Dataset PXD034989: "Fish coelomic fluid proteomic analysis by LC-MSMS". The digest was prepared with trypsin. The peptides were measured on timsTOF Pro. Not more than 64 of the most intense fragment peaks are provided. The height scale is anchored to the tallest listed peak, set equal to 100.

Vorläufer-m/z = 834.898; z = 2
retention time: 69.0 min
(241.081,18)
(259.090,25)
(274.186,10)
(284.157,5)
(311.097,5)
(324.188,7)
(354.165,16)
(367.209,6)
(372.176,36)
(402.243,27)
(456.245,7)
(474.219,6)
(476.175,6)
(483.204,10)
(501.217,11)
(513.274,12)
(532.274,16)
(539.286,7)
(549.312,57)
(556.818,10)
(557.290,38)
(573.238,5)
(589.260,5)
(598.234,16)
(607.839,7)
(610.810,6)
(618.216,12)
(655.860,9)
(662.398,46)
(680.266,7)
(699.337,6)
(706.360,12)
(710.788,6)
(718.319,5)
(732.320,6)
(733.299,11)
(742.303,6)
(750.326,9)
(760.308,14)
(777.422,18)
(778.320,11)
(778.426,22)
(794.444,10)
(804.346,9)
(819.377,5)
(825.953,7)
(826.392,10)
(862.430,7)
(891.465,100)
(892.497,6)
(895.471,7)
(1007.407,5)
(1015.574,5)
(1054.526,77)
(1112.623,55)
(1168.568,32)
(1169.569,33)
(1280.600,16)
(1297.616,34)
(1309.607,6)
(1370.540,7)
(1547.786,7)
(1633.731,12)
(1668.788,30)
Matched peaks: 241.081 b2-H2O | 259.090 b2 | 274.186 y2 | 354.165 b3-H2O | 372.176 b3 | 402.243 y3 | 483.204 b4-H2O | 501.217 b4 | 549.312 y4 | 598.234 b5-NH3 | 662.398 y5 | 750.326 a6 | 760.308 b6-H2O | 777.422 y6 | 778.320 b6 | 891.465 y7 | 1054.526 y8 | 1168.568 y9 | 1169.569 y9 isotope | 1280.600 y10-NH3 | 1297.616 y10 | 1668.788 prec
First choice: EEIENYNDIFQVR
Confidence: confident
Other contenders: none
Modified residues: none | Chemical formula: C73H109N19O26 | Theoretical neutral mass: 1667.7791 Da | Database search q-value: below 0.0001 | Stretches of unproven order: V12-R13